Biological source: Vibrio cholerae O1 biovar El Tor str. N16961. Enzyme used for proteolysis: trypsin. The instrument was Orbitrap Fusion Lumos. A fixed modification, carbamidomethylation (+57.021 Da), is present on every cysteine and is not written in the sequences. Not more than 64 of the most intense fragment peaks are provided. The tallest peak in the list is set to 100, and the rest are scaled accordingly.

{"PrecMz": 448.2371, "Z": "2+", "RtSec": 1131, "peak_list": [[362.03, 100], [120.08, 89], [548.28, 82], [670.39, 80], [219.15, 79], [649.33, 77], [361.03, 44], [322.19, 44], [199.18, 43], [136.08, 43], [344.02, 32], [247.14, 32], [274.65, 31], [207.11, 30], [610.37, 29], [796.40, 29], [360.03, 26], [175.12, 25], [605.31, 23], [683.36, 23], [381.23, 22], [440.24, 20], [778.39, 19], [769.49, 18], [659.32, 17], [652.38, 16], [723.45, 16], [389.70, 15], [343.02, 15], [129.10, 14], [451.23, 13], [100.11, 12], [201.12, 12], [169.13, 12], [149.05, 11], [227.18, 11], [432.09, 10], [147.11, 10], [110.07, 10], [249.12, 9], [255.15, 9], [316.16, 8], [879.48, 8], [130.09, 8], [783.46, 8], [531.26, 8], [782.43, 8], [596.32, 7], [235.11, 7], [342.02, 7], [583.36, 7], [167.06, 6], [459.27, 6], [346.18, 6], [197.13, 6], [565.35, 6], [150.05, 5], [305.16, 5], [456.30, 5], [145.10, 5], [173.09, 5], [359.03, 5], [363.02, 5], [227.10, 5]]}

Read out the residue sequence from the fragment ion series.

Precursor record: m/z 448.2371 | charge 2+ | neutral mass 894.460 Da.

y series read C-terminus first; origin at water plus a proton (19.018):
y1 175.12: +156.10 = R
y2 322.19: +147.07 = F
y3 451.23: +129.04 = E
y4 548.28: +97.05 = P
y5 649.33: +101.05 = T
y6 796.40: +147.07 = F
Step from the final y ion to the whole peptide (MH+): 99.07 = V

VFTPEFR is the matched peptide, and its calculated mass is 894.460 Da.

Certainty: 99%
Fragment annotation: 120.08 = Imm-F; 175.12 = y_1; 219.15 = a_2; 247.14 = b_2; 274.65 = y_4++; 305.16 = y_2-NH3; 316.16 = y_5-H2O++; 322.19 = y_2; 389.70 = y_6-H2O++; 451.23 = y_3; 531.26 = y_4-NH3; 548.28 = y_4; 649.33 = y_5; 778.39 = y_6-H2O; 796.40 = y_6